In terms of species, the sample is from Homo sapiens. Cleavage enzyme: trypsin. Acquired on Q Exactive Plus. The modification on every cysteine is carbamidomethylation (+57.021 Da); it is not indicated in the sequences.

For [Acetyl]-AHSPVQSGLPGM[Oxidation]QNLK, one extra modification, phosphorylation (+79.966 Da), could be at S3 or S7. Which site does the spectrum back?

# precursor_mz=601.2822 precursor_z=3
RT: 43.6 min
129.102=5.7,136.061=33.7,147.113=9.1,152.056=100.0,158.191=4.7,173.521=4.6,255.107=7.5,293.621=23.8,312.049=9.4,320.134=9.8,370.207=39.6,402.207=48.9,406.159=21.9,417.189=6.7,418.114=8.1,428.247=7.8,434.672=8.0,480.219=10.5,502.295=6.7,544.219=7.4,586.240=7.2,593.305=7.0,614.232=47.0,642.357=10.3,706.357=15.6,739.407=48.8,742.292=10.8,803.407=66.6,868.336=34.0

Placement on S3 fits b3+ at 418.114, b5+ at 614.232 and b6+ at 742.292; placement on S7 does not. The modification is placed on S3, which gives [Acetyl]-AHS[Phospho]PVQSGLPGM[Oxidation]QNLK.

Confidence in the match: high
Peak assignments: 129.102 y1-H2O+, 147.113 y1+, 320.134 b3-H3PO4+, 370.207 y7-CH4SO++, 402.207 y7++, 406.159 b7-H2O++, 417.189 b4-H3PO4+, 418.114 b3+, 434.672 b8-H2O++, 502.295 y4+, 544.219 internal-PGM[Oxidation]QN, 586.240 a5+, 614.232 b5+, 642.357 y6-CH4SO+, 706.357 y6+, 739.407 y7-CH4SO+, 742.292 b6+, 803.407 y7+, 868.336 b8-H2O+